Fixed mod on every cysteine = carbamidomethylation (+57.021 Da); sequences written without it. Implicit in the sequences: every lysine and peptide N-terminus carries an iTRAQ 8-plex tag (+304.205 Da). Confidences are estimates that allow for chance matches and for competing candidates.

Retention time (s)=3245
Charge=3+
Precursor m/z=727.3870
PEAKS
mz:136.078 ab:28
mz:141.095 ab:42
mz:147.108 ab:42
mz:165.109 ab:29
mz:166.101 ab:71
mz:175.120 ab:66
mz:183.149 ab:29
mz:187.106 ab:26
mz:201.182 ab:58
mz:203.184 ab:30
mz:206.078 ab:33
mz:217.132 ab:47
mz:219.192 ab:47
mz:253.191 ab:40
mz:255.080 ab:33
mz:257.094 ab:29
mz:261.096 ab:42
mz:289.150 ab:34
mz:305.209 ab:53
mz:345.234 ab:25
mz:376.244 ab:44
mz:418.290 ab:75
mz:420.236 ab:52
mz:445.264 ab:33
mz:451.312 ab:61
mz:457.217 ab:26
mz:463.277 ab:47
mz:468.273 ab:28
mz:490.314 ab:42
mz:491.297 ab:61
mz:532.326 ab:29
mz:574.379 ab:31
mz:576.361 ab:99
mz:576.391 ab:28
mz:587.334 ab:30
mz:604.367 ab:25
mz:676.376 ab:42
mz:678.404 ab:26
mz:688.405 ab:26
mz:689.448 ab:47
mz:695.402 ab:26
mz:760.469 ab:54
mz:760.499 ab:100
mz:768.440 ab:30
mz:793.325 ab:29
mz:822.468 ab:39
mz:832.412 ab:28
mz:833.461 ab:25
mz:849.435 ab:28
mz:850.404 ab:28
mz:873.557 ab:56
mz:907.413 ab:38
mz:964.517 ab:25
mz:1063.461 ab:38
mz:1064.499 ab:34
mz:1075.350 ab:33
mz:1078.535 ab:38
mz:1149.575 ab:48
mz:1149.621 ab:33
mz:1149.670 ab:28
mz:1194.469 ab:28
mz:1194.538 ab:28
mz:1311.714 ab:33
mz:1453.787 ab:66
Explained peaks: 175.120 -> y1 +R | 793.325 -> y6 | 1063.461 -> y9 +GVN | 463.277 -> b2 +GT | 576.361 -> b3 +L | 689.448 -> b4 +I | 760.499 -> b5 +A | 873.557 -> b6 +L | 445.264 -> b2-H2O | 305.209 -> cleaved tag
Best match: GTLIALLMGVNNNETCR
ID confidence: very strong
Calculated mass: 2179.1396 Da
Backbone bonds with an ion: 8 of 16
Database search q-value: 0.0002
Protein match: BAG family molecular chaperone regulator 5 (BAG5, A0ABI7XE25)
Species: Felis catus
Precursor neutral mass: 2179.139 Da
Order not shown by the fragments: G1-T2, L7-M8, G9-N11, N12-C16

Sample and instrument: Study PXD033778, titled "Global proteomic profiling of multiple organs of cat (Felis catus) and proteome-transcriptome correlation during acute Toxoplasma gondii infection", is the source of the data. The sample was sourced from Felis catus. Sample conditions: time: 7 days post-infection. The sample was digested using trypsin. Instrument for these spectra: TripleTOF 5600.